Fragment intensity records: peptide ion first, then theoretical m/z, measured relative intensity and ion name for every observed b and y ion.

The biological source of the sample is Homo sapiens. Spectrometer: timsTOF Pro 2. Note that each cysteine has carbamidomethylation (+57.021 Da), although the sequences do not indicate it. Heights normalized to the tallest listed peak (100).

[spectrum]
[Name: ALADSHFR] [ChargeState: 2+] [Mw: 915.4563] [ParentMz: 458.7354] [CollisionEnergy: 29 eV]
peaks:
'322.187': 23 <y2>
'371.193': 18 <b4>
'459.246': 15 <y3>
'546.278': 100 <y4>
'661.305': 36 <y5>
'732.342': 57 <y6>
'845.426': 13 <y7>

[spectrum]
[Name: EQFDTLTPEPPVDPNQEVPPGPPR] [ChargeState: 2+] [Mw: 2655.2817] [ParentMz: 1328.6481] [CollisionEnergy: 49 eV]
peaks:
'258.108': 39 <b2>
'369.224': 56 <y3>
'426.246': 26 <y4>
'520.204': 9 <b4>
'523.299': 9 <y5>
'620.352': 100 <y6>
'621.251': 23 <b5>
'719.420': 9 <y7>
'734.336': 24 <b6>
'835.383': 93 <b7>
'848.462': 34 <y8>
'1061.479': 22 <b9>
'1187.617': 9 <y11>
'1302.644': 9 <y12>
'1354.652': 10 <b12>
'1498.765': 9 <y14>

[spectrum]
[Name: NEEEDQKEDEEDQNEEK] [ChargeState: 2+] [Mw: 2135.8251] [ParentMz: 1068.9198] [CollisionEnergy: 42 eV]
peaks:
'373.135': 67 <b3>
'502.178': 100 <b4>
'617.205': 87 <b5>
'647.299': 72 <y5>
'762.326': 92 <y6>
'873.358': 26 <b7>
'1135.439': 28 <y9>

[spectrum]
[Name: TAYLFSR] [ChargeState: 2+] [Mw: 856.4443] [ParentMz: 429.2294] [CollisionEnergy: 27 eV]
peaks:
'262.151': 6 <y2>
'409.219': 89 <y3>
'522.303': 100 <y4>
'685.367': 70 <y5>
'756.404': 10 <y6>

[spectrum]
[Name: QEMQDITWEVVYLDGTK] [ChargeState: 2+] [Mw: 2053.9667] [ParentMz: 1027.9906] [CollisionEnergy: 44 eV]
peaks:
'258.108': 34 <b2>
'305.182': 72 <y3>
'389.149': 36 <b3>
'517.208': 100 <b4>
'533.293': 61 <y5>
'632.234': 16 <b5>
'696.356': 59 <y6>
'745.319': 52 <b6>
'795.425': 46 <y7>
'894.493': 34 <y8>
'1023.536': 34 <y9>

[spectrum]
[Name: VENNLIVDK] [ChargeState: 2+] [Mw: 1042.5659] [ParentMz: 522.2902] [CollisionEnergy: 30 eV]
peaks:
'229.118': 23 <b2>
'262.140': 24 <y2>
'343.161': 41 <b3>
'361.208': 100 <y3>
'457.204': 18 <b4>
'474.292': 30 <y4>
'570.288': 18 <b5>
'587.376': 30 <y5>
'683.372': 6 <b6>
'701.419': 11 <y6>
'815.462': 54 <y7>
'944.505': 20 <y8>

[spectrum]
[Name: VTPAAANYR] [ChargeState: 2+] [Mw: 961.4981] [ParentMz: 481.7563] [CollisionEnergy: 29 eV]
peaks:
'338.182': 19 <y2>
'452.225': 24 <y3>
'523.262': 25 <y4>
'594.299': 53 <y5>
'665.337': 100 <y6>
'762.389': 93 <y7>
'788.394': 14 <b8>

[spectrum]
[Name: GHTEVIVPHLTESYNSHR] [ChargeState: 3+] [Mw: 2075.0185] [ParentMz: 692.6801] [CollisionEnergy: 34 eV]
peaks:
'195.088': 77 <b2>
'296.135': 37 <b3>
'368.703': 56 <b7++>
'399.210': 41 <y3>
'485.759': 49 <b9++>
'513.253': 36 <y4>
'524.246': 52 <b5>
'542.301': 59 <b10++>
'553.765': 53 <y9++>
'592.825': 29 <b11++>
'622.294': 33 <y10++>
'637.330': 71 <b6>
'657.346': 51 <b12++>
'670.821': 100 <y11++>
'676.316': 40 <y5>
'720.355': 10 <y12++>
'736.399': 40 <b7>
'763.348': 35 <y6>
'776.897': 20 <y13++>
'826.431': 32 <y14++>
'833.452': 16 <b8>
'890.952': 31 <y15++>
'892.391': 8 <y7>
'941.476': 28 <y16++>
'993.438': 20 <y8>
'1106.522': 31 <y9>
'1340.634': 9 <y11>